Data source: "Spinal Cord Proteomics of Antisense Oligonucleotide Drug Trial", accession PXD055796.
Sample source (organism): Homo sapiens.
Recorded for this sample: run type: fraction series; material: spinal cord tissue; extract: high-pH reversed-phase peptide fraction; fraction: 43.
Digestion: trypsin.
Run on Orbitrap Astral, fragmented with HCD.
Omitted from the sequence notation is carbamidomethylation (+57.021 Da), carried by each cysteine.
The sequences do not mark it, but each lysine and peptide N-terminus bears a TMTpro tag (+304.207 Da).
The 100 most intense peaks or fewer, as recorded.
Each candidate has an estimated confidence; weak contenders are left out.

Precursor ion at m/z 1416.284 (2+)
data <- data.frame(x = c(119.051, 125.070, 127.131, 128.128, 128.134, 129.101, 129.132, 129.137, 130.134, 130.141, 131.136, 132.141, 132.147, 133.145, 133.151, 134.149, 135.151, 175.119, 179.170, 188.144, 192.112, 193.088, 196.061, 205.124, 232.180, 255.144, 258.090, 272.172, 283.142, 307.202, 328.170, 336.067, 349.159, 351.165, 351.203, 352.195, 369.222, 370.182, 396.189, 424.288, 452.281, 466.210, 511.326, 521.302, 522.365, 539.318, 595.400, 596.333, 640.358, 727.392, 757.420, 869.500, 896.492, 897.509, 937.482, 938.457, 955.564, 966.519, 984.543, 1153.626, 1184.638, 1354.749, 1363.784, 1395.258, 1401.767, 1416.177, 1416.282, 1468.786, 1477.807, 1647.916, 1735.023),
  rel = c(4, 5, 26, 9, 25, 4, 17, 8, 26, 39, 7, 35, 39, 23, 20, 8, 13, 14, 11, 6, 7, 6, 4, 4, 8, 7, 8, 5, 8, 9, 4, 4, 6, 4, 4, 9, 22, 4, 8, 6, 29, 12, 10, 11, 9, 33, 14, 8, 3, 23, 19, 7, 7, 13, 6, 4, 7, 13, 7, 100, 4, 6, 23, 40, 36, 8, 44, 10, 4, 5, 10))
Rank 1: FSTSGLSISGLNPLPNPSYLLPPR
Conf.: confident, 99%
Modified residues: only the fixed ones; Elemental formula: C124[13C]7H208N30[15N]2O37; Bonds covered: 14 of 23; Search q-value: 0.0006; From protein: Alpha-internexin (INA, Q16352); Residues: 407-430; Species: Homo sapiens; Residues whose order the peaks leave open: G5-L6, I8-S9, G10-L11, P13-L14, P15-Y19
Peaks accounted for: 127.131 (reporter ion) | 128.128 (reporter ion) | 128.134 (reporter ion) | 129.132 (reporter ion) | 129.137 (reporter ion) | 130.134 (reporter ion) | 130.141 (reporter ion) | 131.136 (reporter ion) | 132.141 (reporter ion) | 132.147 (reporter ion) | 133.145 (reporter ion) | 133.151 (reporter ion) | 134.149 (reporter ion) | 135.151 (reporter ion) | 175.119 (y1) | 255.144 (y2-NH3) | 272.172 (y2) | 352.195 (y3-NH3) | 369.222 (y3) | 396.189 (int(PNPS)) | 424.288 (a1) | 452.281 (b1) | 511.326 (a2) | 521.302 (b2-H2O) | 539.318 (b2) | 595.400 (y5) | 640.358 (b3) | 727.392 (b4) | 869.500 (a6) | 897.509 (b6) | 966.519 (b7-H2O) | 984.543 (b7) | 1153.626 (y10) | 1184.638 (b9) | 1354.749 (b11) | 1363.784 (y12) | 1416.282 (parent^2+) | 1468.786 (b12) | 1477.807 (y13) | 1647.916 (y15)